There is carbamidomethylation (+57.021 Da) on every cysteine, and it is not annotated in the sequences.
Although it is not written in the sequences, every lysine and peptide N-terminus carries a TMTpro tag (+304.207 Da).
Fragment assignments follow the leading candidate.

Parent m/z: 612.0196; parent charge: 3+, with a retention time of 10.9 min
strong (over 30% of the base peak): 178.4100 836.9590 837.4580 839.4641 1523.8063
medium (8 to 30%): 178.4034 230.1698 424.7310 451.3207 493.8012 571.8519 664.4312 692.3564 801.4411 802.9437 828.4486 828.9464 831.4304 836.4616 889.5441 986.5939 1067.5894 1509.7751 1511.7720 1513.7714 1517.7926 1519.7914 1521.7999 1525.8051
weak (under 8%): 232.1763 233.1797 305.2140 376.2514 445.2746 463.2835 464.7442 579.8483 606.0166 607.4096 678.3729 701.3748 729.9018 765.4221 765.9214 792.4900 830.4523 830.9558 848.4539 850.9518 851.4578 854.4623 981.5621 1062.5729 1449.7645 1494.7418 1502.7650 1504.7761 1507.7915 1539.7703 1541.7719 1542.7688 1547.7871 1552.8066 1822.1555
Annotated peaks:
intact tag 305.21
b(1) 376.25
b(5)(2+) 424.73
y(7)(2+) 445.27
y(1) 451.32
b(2) 463.28
b(6)-NH3(2+) 464.74
y(8)(2+) 493.80
y(9)(2+) 571.85
precursor-H2O(3+) 606.02
y(3) 607.41
y(4) 664.43
b(4) 692.36
y(12)(2+) 729.90
y(6) 792.49
b(5)-NH3 831.43
b(5) 848.45
y(7) 889.54
y(8) 986.59
Likeliest peptide: ASNDRPPGAGGVK 99%
Modified residues: only the fixed ones; Chemical formula: C66[13C]14H134N20[15N]4O24; Calculated monoisotopic mass: 1833.0354 Da; Mass error: +0.9 ppm; Organism: Homo sapiens; Neutral mass: 1833.037 Da

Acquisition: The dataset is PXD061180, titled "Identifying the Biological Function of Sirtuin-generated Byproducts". The sample was taken from Homo sapiens. Digested with trypsin. Acquisition details: instrument Orbitrap Fusion Lumos, fragmentation HCD.